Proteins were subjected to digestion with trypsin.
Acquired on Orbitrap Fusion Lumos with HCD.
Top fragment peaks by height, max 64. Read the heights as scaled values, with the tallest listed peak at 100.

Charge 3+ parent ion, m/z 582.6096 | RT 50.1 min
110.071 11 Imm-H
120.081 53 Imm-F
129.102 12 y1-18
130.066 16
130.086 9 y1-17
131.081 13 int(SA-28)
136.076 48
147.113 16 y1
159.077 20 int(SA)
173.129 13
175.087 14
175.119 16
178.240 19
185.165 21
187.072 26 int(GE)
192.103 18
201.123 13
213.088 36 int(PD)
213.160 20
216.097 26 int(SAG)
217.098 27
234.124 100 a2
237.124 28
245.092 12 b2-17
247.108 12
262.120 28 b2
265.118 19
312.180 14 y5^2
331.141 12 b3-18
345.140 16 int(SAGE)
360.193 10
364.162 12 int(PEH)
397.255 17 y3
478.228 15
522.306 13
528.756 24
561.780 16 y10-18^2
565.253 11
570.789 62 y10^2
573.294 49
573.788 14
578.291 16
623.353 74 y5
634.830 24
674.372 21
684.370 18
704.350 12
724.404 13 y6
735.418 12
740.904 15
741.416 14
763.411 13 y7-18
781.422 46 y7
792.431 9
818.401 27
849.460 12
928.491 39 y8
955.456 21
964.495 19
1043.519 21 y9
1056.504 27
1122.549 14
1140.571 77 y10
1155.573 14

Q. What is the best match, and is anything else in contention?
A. NFSAGEPDFGTPEHIK (0.99)

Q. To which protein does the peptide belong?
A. Aminotransferase (Moth_1490, Q2RIE0), residues 34 to 49 (not unique: other genes encoding it, 1).

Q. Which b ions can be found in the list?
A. b2.

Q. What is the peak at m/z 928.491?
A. Ion: y8. m/z: 928.491. Corresponds to the last 8 residues (FGTPEHIK), charge 1+.